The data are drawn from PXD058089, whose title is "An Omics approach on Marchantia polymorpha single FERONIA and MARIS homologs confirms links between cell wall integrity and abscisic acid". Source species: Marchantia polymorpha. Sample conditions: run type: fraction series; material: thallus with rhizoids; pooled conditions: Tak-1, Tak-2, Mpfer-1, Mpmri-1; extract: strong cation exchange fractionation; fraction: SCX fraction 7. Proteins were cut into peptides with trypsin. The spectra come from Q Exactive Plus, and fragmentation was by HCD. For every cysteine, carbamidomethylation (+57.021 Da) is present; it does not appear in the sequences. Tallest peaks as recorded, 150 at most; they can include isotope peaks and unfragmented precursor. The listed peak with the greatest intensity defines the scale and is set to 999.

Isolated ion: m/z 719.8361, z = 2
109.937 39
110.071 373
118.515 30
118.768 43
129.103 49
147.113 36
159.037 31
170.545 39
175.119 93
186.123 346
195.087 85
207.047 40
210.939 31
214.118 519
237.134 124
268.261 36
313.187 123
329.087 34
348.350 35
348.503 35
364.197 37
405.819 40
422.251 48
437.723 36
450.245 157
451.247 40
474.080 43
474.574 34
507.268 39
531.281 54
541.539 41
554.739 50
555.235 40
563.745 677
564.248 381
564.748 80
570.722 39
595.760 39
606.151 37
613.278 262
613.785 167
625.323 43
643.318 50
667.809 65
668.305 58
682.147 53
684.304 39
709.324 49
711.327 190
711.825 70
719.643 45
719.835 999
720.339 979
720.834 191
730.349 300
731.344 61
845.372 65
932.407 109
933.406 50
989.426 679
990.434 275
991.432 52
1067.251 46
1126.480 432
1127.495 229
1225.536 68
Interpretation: NVVHGSDSPANGER 99%
Modified residues: none; Molecular formula: C57H91N21O23; Error: -1.4 ppm; Matched intensity: 82%; Bond coverage: 8 of 13; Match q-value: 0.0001; Precursor neutral mass: 1437.658 Da; Order taken from the database: N1-V2, P9-E13
Peak assignments: 175.119: y1, 643.318: y6, 730.349: y7, 845.372: y8, 932.407: y9, 989.426: y10, 1126.480: y11, 563.745: y11^2+, 1225.536: y12, 613.278: y12^2+, 214.118: b2, 313.187: b3, 450.245: b4, 507.268: b5, 709.324: b7, 554.739: y11-18^2+, 186.123: a2, 422.251: a4, 711.327: precursor-17^2+, 719.835: precursor^2+, 195.087: int. HG, 237.134: int. VH, 110.071: imm(H), 451.247: b4 13C, 564.248: y11^2+ 13C, 564.748: y11^2+ 13C2, 613.785: y12^2+ 13C, 711.825: precursor-17^2+ 13C, 720.339: precursor^2+ 13C, 933.406: y9 13C, 990.434: y10 13C, 991.432: y10 13C2